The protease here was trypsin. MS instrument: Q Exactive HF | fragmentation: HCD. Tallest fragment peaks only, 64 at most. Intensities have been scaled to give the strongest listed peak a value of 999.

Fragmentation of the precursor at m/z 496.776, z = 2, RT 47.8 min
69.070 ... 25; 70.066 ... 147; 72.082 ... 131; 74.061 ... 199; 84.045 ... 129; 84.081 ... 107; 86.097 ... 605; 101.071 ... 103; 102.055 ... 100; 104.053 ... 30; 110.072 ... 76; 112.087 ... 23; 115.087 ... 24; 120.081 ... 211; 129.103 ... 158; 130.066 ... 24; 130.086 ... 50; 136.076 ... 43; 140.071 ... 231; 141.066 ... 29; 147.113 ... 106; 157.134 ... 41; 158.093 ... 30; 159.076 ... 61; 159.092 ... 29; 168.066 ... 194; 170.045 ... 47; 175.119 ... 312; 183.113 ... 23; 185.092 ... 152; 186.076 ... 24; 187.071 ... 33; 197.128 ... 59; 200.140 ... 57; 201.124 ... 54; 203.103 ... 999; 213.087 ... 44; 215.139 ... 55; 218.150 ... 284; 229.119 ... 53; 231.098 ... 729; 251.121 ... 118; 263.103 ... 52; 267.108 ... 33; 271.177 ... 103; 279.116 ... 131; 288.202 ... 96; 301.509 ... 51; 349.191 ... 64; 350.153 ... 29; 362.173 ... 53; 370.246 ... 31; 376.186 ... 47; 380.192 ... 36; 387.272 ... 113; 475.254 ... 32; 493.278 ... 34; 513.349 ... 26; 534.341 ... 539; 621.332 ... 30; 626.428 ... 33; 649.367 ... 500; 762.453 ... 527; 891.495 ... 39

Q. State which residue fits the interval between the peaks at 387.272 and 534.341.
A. Difference 147.069, in line with phenylalanine (F) (residue mass 147.068).

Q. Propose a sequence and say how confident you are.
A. TEIDFVIR
Chance of being right: 0.99
Next best: none in contention

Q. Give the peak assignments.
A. imm V = 72.08 | a_1 = 74.06 | imm E-18 = 84.05 | imm L/I = 86.10 | imm E = 102.06 | imm R-17 = 112.09 | imm F = 120.08 | y_1-17 = 158.09 | y_1 = 175.12 | internal-ID-28 = 201.12 | a_2 = 203.10 | b_2-18 = 213.09 | internal-ID = 229.12 | b_2 = 231.10 | internal-DF = 263.10 | y_2-17 = 271.18 | y_2 = 288.20 | internal-DFV = 362.17 | y_3-17 = 370.25 | internal-IDF = 376.19 | y_3 = 387.27 | internal-IDFV = 475.25 | y_4 = 534.34 | y_5 = 649.37 | y_6 = 762.45 | y_7 = 891.50
Probably co-isolated: HEILQLELLRPK/3 at m/z 496.97, with y_1 = 147.11 | b_2 = 267.11 | b_3 = 380.19 | b_4 = 493.28 | y_4 = 513.35 | b_5 = 621.33